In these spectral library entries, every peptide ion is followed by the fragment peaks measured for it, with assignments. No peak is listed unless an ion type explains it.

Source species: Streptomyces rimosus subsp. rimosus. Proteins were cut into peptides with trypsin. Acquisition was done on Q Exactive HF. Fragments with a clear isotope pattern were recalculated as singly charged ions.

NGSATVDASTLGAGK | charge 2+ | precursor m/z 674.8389
129.1028	9	y1-H2O
144.0771	13	a2
147.1132	7	y1
172.0721	47	b2
204.1349	19	y2
241.0937	50	b3-H2O
242.0768	8	b3-NH3
259.1043	24	b3
275.1714	13	y3
312.1308	26	b4-H2O
330.1412	6	b4
332.1936	48	y4
413.1780	13	b5-H2O
414.1621	8	b5-NH3
445.2783	20	y5
546.3273	16	y6
633.3588	25	y7
704.3954	35	y8
819.4218	100	y9
918.4918	55	y10
1019.5387	57	y11
1072.5634	8	y12-H2O
1090.5760	32	y12
1159.5981	6	y13-H2O
1177.6075	9	y13
Est. probability: 99%

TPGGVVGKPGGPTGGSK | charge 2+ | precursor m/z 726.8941
129.1028	5	y1-H2O
171.1131	6	a2
199.1089	4	b2
212.1028	2	int PGG
311.1717	7	int PGGV
313.1524	4	b4
384.2249	6	a5
394.2090	7	b5-H2O
410.2448	3	int PGGVV
412.2208	8	b5
511.2899	6	b6
603.3107	9	y7
627.8439	9	y15(2+)
676.3741	8	y16(2+)
676.8698	8	y16(2+) isotope
696.4025	2	b8
757.3828	39	y9
885.4835	3	y10
942.5023	19	y11
1041.5750	15	y12
1254.6754	5	y15
1452.7842	100	prec
Est. probability: 99%